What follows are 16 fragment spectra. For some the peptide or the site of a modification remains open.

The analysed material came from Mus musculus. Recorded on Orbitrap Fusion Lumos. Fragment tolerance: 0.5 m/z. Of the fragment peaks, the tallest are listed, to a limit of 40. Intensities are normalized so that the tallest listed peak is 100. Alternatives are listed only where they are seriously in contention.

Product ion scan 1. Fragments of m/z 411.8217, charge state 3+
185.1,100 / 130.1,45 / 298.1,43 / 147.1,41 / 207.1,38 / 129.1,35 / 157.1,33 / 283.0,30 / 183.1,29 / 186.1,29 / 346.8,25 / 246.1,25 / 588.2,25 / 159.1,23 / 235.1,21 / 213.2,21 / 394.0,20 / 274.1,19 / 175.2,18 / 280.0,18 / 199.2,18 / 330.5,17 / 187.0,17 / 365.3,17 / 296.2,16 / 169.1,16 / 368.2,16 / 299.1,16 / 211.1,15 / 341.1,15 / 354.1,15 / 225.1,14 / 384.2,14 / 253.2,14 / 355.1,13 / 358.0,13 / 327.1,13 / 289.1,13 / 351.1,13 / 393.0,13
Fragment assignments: none
Likeliest peptide: unassigned
Observed mass: 1232.443 Da

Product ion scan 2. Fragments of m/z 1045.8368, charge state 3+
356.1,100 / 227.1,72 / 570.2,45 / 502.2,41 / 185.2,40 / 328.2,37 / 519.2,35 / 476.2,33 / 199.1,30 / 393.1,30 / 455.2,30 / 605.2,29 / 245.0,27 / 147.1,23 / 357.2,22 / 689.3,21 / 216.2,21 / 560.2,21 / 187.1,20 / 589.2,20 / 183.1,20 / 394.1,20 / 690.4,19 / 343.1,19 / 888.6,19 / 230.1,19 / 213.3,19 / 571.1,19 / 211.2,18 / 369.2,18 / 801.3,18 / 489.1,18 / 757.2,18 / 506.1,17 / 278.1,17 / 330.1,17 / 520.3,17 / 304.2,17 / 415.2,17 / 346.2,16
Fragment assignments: none
Likeliest peptide: unassigned
Observed mass: 3134.489 Da

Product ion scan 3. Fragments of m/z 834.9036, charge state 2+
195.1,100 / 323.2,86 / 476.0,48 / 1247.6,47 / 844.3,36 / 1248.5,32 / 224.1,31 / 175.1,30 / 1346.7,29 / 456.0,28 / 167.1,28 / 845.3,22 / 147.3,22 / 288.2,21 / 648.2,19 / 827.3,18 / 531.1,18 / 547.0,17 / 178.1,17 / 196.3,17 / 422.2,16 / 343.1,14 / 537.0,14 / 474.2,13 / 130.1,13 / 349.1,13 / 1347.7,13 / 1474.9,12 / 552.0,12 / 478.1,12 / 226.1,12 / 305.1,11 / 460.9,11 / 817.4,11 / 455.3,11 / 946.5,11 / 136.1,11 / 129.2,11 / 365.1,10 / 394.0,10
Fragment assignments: none
Likeliest peptide: no reliable match
Observed mass: 1667.793 Da

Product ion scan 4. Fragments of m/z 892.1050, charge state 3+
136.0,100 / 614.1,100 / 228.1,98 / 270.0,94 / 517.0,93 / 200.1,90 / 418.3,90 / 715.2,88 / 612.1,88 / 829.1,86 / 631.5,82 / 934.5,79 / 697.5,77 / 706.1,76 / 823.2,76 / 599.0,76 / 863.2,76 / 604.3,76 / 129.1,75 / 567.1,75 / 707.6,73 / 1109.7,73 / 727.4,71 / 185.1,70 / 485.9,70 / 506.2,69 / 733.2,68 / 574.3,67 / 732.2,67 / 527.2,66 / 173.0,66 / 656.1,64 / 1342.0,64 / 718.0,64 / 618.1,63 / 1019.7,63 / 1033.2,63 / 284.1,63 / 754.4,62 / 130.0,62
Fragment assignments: none
Likeliest peptide: unidentified
Observed mass: 2673.293 Da

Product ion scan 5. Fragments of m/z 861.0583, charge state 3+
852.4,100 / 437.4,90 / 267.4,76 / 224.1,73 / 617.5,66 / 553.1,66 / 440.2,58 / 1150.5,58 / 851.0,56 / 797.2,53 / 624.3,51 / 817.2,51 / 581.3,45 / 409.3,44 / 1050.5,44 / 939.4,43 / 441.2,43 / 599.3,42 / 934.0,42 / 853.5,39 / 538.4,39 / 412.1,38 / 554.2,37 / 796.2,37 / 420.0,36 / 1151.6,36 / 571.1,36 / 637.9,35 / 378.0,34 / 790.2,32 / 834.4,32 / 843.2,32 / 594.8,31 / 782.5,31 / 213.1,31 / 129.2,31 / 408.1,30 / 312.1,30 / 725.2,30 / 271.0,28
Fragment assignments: none
Likeliest peptide: unassigned
Observed mass: 2580.153 Da

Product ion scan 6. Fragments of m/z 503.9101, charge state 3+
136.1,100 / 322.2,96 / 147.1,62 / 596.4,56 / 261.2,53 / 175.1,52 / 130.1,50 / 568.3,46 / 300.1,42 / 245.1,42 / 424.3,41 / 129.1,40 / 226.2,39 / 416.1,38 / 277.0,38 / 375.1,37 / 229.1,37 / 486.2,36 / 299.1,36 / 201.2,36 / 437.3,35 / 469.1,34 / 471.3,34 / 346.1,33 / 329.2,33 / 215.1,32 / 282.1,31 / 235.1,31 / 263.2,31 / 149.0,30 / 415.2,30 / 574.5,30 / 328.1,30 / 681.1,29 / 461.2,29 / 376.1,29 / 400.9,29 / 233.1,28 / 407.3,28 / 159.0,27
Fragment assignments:
147.1,y1
596.4,b10²⁺
681.1,b12²⁺
129.1,y1-H2O
328.1,y7-H3PO4²⁺
461.2,y9²⁺ or b8-H3PO4²⁺
159.0,imm(W)
Likeliest peptide: [+42.0106]-MWKVAPS[+79.9663]PDGVAK picked at isotope +2 - 0.70 / AGTQIENIDEDFR picked at isotope +2 - 0.10
Observed mass: 1508.708 Da (M+2 peak)

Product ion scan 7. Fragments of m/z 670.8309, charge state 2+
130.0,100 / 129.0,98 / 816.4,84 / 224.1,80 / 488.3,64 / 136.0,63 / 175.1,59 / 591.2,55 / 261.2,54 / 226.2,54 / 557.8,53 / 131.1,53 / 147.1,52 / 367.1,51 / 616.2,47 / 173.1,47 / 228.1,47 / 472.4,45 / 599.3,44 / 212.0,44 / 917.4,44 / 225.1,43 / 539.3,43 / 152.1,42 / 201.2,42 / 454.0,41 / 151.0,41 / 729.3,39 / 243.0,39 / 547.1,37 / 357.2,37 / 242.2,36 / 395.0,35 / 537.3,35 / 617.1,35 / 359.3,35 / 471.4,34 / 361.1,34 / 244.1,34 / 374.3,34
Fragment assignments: none
Likeliest peptide: unidentified
Observed mass: 1339.647 Da

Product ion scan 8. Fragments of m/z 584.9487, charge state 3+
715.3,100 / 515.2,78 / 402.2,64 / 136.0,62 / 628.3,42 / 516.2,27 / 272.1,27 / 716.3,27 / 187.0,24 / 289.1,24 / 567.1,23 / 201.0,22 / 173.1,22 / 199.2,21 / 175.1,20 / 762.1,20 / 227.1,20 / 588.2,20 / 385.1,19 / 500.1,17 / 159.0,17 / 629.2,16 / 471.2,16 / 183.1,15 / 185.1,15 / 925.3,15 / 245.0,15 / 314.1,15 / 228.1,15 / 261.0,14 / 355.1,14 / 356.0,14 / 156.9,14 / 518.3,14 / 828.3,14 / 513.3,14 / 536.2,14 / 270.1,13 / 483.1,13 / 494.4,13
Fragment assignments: none
Likeliest peptide: none found
Observed mass: 1751.824 Da

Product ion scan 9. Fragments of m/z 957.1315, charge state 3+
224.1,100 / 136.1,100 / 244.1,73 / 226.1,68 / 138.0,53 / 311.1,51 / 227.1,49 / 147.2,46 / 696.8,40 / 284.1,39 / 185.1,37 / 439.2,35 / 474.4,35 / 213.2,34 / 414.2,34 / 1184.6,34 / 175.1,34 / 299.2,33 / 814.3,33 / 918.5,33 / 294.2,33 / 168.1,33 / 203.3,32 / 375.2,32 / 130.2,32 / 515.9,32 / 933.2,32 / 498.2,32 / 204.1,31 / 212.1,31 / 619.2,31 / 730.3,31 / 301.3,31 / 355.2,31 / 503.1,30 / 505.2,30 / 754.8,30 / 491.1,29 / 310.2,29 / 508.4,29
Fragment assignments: none
Likeliest peptide: none found
Observed mass: 2868.373 Da

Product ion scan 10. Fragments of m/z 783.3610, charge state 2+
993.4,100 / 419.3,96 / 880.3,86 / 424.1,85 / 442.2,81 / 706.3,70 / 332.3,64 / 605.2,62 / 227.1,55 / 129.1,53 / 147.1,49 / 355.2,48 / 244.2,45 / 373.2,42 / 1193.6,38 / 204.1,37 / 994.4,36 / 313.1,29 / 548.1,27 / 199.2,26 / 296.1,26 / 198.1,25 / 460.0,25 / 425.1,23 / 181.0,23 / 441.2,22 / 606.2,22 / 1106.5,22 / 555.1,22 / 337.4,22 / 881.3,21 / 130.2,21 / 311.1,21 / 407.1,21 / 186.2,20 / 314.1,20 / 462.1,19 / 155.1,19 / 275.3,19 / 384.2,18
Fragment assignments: none
Likeliest peptide: unknown
Observed mass: 1564.707 Da

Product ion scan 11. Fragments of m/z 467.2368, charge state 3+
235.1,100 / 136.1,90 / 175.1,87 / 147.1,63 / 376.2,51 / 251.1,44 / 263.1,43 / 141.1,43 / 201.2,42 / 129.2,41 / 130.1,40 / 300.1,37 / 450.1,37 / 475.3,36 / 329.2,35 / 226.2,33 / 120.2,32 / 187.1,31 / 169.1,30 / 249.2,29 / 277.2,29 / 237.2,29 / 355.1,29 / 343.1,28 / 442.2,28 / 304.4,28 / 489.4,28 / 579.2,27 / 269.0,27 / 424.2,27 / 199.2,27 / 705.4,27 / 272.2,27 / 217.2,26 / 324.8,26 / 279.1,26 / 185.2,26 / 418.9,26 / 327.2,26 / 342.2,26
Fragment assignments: none
Likeliest peptide: not identified
Observed mass: 1398.689 Da

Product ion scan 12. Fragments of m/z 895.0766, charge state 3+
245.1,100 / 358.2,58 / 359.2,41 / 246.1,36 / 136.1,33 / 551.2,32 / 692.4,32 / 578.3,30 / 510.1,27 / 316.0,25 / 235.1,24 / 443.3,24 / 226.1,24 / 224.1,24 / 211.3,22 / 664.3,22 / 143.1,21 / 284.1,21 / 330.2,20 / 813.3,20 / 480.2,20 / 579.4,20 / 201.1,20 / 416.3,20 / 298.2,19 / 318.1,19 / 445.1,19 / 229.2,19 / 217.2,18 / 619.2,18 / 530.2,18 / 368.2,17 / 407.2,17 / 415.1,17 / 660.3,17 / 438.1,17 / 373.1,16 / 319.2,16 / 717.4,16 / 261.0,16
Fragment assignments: none
Likeliest peptide: no confident match
Observed mass: 2682.208 Da

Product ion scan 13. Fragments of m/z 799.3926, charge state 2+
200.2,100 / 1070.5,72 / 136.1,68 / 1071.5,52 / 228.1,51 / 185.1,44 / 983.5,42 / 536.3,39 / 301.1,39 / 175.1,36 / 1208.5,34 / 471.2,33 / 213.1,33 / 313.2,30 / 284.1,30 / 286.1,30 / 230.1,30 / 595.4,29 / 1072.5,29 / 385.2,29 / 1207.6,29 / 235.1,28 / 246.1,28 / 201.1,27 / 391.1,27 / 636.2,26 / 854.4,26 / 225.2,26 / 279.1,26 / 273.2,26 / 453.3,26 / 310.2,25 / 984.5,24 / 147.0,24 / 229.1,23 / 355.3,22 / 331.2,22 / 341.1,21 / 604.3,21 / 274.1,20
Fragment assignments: none
Likeliest peptide: unassigned
Observed mass: 1596.771 Da

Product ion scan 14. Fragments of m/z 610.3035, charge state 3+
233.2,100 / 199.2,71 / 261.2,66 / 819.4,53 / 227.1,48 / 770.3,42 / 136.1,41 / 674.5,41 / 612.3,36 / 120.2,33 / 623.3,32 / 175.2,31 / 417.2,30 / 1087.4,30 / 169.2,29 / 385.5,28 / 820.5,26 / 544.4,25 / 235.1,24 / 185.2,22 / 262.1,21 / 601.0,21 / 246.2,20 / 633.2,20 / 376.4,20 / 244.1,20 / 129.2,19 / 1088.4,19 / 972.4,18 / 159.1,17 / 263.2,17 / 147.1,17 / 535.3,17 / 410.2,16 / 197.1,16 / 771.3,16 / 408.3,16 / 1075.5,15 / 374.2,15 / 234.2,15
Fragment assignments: none
Likeliest peptide: unidentified
Observed mass: 1827.889 Da

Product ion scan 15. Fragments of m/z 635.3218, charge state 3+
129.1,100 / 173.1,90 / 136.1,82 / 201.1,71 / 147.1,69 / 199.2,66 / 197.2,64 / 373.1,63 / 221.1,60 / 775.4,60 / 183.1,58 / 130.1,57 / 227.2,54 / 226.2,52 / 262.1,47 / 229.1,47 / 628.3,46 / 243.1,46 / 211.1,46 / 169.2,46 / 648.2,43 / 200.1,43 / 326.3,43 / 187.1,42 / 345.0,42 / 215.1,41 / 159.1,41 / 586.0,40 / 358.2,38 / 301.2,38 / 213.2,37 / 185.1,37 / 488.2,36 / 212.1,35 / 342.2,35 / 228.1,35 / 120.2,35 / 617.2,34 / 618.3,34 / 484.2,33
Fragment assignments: none
Likeliest peptide: not identified
Observed mass: 1902.944 Da

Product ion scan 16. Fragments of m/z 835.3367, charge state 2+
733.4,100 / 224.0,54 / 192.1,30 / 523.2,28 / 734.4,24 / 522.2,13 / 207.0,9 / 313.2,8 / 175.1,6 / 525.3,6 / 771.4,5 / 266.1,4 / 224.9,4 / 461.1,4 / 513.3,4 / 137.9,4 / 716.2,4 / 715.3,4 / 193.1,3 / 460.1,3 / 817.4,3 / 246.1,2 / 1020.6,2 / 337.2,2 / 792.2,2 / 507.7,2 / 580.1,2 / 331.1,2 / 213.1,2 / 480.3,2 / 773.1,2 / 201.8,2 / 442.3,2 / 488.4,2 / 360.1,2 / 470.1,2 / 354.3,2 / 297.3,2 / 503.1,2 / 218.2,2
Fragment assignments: none
Likeliest peptide: no reliable match
Observed mass: 1668.659 Da